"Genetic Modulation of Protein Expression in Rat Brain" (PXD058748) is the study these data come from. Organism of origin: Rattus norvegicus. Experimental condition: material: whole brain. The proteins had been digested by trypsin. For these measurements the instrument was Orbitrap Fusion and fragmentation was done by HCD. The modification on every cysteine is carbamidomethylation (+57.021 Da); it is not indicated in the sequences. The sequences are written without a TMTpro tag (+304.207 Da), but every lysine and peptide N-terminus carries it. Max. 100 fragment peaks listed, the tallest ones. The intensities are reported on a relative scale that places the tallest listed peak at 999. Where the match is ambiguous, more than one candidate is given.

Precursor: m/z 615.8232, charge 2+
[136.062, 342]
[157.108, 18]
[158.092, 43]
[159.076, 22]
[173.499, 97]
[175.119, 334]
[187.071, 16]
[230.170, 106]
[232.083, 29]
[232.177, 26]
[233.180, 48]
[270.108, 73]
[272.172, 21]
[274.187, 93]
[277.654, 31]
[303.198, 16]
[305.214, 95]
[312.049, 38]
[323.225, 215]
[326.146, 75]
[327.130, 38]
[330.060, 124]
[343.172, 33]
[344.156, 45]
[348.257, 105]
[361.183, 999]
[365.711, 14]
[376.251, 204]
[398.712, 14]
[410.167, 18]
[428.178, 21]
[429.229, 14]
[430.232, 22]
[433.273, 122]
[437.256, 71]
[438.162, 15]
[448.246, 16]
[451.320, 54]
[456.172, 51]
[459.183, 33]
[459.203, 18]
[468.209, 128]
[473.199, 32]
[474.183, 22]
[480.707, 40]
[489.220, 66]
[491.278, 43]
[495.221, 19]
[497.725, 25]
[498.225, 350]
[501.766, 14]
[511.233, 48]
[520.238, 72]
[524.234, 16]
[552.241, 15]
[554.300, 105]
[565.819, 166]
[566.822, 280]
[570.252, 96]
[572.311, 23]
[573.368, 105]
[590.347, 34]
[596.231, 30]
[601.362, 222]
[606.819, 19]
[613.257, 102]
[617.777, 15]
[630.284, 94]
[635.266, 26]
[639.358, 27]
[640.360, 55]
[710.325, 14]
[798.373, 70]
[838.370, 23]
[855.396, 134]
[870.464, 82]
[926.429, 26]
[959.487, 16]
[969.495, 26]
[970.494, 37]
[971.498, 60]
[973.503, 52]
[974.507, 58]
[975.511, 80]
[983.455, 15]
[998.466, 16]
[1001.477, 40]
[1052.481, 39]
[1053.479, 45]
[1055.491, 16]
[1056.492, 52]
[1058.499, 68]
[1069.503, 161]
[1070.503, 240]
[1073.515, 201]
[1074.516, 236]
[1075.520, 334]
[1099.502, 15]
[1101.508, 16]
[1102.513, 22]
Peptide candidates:
1. AGPAPGDGER	probable
PTMs: only the fixed ones; Elemental formula: C45[13C]7H84N14[15N]2O18; Calculated monoisotopic mass: 1229.6325 Da; Precursor error: -0.5 ppm; Share of listed intensity explained: 37%; Cleavages seen: 5 of 9; Precursor neutral mass: 1229.632 Da; Stretches of unproven order: P3-A4, P5-D7, G8-E9
Peaks accounted for:
m/z 361.183: y(3)
m/z 175.119: y(1)
m/z 601.362: b(4)
m/z 376.251: b(1)
m/z 855.396: y(9)
m/z 433.273: b(2)
m/z 573.368: a(4)
m/z 348.257: a(1)
m/z 613.257: y(6)-NH3
m/z 305.214: cleaved tag
m/z 630.284: y(6)
m/z 870.464: b(7)
m/z 270.108: internal-PGD
m/z 798.373: y(8)
m/z 456.172: internal-PGDGE
m/z 344.156: y(3)-NH3
m/z 158.092: y(1)-NH3
m/z 327.130: internal-PGDG
m/z 459.183: y(4)-NH3
m/z 343.172: y(3)-H2O
m/z 838.370: y(9)-NH3
m/z 606.819: p-H2O++
m/z 495.221: internal-PAPGDG
m/z 157.108: y(1)-H2O